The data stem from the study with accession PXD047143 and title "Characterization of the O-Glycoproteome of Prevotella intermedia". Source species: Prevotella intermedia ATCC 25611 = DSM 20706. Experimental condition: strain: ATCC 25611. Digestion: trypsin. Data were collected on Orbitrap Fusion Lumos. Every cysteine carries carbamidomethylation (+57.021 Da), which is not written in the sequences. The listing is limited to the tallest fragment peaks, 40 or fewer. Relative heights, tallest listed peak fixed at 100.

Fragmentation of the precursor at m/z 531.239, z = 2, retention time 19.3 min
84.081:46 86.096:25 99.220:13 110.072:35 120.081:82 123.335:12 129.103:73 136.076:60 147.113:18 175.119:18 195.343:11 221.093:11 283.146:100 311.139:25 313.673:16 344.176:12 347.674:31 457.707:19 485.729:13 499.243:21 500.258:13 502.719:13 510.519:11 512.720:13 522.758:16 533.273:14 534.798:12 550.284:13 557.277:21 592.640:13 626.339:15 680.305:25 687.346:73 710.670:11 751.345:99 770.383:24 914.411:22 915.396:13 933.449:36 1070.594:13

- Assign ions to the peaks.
  imm K-NH3 at 84.081, imm F at 120.081, y1-H2O at 129.103, imm Y at 136.076, y1 at 147.113, a2 at 283.146, b2 at 311.139, y7^2+ at 457.707, precursor-CH4SO^2+ at 499.243, y4 at 533.273, y5 at 680.305, y6-CH4SO at 687.346, y6 at 751.345, y7 at 914.411

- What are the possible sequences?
  FYAM(+15.99)DRDK 99%

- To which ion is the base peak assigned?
  At m/z 283.146: a2, corresponding to the first 2 residues (FY), charge 1+, minus CO.

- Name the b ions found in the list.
  b2.

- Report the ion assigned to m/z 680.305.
  The ion at m/z 680.305 is y5, corresponding to the last 5 residues (MDRDK), charge 1+.

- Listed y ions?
  y1, y4, y5, y6 and y7.